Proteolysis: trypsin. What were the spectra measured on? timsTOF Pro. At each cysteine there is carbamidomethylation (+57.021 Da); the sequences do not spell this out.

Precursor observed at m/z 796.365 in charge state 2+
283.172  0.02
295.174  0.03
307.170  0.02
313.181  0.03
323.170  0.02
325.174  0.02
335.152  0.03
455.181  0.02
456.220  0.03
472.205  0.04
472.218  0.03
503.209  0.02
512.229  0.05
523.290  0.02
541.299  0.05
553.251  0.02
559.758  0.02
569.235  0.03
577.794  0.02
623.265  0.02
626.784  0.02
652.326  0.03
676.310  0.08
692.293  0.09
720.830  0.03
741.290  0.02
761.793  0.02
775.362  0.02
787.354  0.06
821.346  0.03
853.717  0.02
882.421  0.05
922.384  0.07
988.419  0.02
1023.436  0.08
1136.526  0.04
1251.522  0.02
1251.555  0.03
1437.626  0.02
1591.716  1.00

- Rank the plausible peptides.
  1. GPSVDLTTEGYHCR (0.99)

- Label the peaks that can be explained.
  335.152 -> y2 | 472.205 -> y3 | 692.293 -> y5 | 821.346 -> y6 | 922.384 -> y7 | 1023.436 -> y8 | 512.229 -> y8++ | 1136.526 -> y9 | 1251.555 -> y10 | 1437.626 -> y12 | 456.220 -> b5 | 455.181 -> y3-NH3 | 503.209 -> y8-H2O++ | 559.758 -> y9-H2O++ | 323.170 -> b4-H2O | 652.326 -> b7-H2O | 882.421 -> b9-H2O | 787.354 -> parent-H2O++ | 1591.716 -> parent

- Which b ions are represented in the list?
  b5.